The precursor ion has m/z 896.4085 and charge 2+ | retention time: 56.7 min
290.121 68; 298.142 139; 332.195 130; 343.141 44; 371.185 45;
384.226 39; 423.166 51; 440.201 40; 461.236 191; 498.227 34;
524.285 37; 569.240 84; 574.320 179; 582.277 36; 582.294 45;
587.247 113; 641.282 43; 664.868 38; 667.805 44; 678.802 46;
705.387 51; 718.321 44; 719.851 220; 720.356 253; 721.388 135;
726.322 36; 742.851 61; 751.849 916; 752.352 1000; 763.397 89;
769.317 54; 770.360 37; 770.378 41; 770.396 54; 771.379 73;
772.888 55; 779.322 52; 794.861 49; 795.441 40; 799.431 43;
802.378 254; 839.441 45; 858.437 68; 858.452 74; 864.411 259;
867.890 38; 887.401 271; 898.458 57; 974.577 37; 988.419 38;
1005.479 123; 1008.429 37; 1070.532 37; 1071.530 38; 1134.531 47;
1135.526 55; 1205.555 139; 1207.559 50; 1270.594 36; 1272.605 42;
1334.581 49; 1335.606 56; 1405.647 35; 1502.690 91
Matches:
  GMTPAEAEM(+15.99)HFLENAK [99%]
Mods: oxidation on M9
Elemental formula: C76H118N20O26S2
Calculated monoisotopic mass: 1790.7968 Da
Precursor error: +3.2 ppm
Explained intensity: 78%
Bond coverage: 13 of 15
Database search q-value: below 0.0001
Source protein: Band 4.1-like protein 3 (EPB41L3, Q9Y2J2)
Species: Homo sapiens
Measured neutral mass: 1790.802 Da
Order taken from the database: N14-K16
Identified fragments: b3 at 290.121; internal PAE at 298.142; y3 at 332.195; b5-18 at 440.201; y4 at 461.236; b6-18 at 569.240; y5 at 574.320; b6 at 587.247; y11^2 at 667.805; y13-64^2 at 719.851; y13-64^2 M+1 at 720.356; y6 at 721.388; y13-18^2 at 742.851; y13^2 at 751.849; y13^2 M+1 at 752.352; b8-18 at 769.317; y14-64^2 at 770.378; b14-17^2 at 779.322; y14^2 at 802.378; y7 at 858.452; precursor-64^2 at 864.411; y15^2 at 867.890; precursor-18^2 at 887.401; y8 at 1005.479; y9-64 at 1070.532; y9-64 M+1 at 1071.530; y9 at 1134.531; y9 M+1 at 1135.526; y10 at 1205.555; y11 at 1334.581; y12 at 1405.647; y13 at 1502.690

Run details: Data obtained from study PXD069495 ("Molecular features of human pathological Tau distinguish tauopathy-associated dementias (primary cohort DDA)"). The sample originates from Homo sapiens. The sample: material: cerebral cortex; clinical group: chronic traumatic encephalopathy; extract: sarkosyl-insoluble fraction. The digesting enzyme was trypsin. Acquisition was done on timsTOF Pro.